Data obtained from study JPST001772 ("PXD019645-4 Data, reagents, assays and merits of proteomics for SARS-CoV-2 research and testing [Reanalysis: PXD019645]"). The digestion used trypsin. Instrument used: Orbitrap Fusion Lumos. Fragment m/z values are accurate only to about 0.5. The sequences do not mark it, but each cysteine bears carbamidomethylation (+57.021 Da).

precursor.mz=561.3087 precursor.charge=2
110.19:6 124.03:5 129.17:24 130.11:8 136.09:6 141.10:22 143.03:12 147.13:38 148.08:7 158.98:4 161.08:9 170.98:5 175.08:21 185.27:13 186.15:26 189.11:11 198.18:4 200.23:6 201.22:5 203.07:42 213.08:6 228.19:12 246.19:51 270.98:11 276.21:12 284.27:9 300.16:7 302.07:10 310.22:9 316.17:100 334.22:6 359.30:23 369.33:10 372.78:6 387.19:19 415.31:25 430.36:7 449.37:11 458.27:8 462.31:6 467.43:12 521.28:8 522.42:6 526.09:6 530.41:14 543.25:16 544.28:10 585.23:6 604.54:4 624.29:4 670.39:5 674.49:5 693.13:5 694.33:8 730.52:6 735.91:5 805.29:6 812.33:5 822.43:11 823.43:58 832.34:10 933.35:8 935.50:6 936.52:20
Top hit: KGNYHYLVK [0.99]
Precursor error: -0.1 ppm; Intensity explained: 26%; Bond coverage: 5 of 8; Residues the ladder does not order: K1-G2, Y4-Y6
Assigned peaks:
immonium H 110.19
y1-H2O+ 129.17
immonium Y 136.09
y1+ 147.13
b2+ 186.15
y2-H2O+ 228.19
y2+ 246.19
b3+ 300.16
y3+ 359.30
y6+ 822.43
y7+ 936.52